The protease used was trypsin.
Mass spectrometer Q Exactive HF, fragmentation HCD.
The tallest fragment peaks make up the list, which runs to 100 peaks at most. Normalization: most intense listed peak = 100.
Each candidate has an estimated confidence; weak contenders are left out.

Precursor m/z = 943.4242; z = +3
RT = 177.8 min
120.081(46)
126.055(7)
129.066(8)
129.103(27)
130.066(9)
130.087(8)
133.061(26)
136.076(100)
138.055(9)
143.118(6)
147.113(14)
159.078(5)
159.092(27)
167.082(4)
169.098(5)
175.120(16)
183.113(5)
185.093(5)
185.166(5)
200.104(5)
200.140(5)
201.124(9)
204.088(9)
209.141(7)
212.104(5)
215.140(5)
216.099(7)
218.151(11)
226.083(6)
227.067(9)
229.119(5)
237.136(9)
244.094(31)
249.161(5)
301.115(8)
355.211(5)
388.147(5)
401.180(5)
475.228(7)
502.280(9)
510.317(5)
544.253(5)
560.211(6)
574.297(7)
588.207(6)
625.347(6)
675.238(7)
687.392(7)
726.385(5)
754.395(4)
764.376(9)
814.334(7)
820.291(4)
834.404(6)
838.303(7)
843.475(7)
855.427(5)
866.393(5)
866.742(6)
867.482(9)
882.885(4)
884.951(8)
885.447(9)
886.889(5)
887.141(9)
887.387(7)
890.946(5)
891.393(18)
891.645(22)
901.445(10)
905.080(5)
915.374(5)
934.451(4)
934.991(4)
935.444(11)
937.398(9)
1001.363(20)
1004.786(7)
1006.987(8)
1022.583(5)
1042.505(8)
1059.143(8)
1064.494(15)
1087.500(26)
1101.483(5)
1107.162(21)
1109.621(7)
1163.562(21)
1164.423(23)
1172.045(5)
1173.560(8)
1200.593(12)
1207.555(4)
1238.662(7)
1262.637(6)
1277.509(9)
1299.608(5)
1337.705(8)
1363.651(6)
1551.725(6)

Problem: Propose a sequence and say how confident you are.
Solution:
1. DGYDHSYYYISTYIGEHFDFHAK: very high

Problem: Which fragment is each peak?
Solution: 120.081 imm(F); 129.103 y1-H2O; 130.087 y1-NH3; 136.076 imm(Y); 147.113 y1; 200.140 y2-H2O; 201.124 y2-NH3; 218.151 y2; 355.211 y3; 502.280 y4; 544.253 y9^2; 560.211 a5; 588.207 b5; 675.238 b6; 764.376 y6; 820.291 b7-H2O; 838.303 b7; 901.445 y7; 905.080 y22^3; 1001.363 b8; 1087.500 y9; 1164.423 b9; 1200.593 y10; 1277.509 b10; 1363.651 y11; 1551.725 y13